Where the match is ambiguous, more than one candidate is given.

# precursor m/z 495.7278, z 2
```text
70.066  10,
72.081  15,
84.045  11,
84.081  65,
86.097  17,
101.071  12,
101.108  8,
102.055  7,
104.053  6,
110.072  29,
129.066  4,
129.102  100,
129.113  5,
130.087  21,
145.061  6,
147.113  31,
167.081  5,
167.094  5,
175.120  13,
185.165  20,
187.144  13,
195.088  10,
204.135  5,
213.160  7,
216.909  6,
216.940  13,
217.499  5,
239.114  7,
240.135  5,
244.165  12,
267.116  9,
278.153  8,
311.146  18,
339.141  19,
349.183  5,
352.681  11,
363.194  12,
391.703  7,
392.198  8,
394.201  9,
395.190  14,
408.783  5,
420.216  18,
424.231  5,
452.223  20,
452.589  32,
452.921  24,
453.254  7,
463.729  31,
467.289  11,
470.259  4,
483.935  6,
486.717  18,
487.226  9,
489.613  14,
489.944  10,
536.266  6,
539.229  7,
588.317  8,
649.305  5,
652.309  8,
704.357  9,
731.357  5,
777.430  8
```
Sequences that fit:
- SGGHLM(ox)NMK (confidence 0.98)
Elemental formula: C39H67N13O13S2; Intensity explained: 54%; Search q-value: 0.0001; Source protein: Mediator of RNA polymerase II transcription subunit 1 (Med1, Q925J9); Protein positions: 215-223; Measured neutral mass: 989.441 Da
Assignments:
147.113 → y1
278.153 → y2
392.198 → y3
539.229 → y4
652.309 → y5
395.190 → y6^2
145.061 → b2
339.141 → b4
452.223 → b5
129.102 → y1-H2O
130.087 → y1-NH3
588.317 → y5-CH4SO
363.194 → y6-CH4SO^2
649.305 → b7-CH4SO
311.146 → a4
424.231 → a5
463.729 → precursor-CH4SO^2
486.717 → precursor-H2O^2
84.081 → immonium K-NH3
86.097 → immonium L/I
101.108 → immonium K
104.053 → immonium M
110.072 → immonium H

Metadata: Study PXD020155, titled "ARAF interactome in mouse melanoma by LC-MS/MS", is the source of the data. The sample material stems from Mus musculus. The sample: strain: NRAS-mutated mouse melanoma cells; material: cultured melanoma cells; medium: HAM F-12 with 10% fetal bovine serum; extract: anti-ARAF immunoprecipitation, on-bead tryptic digest. Peptides were produced with trypsin as the protease. The peptide ions were fragmented by HCD; the mass spectrometer was Q Exactive HF-X.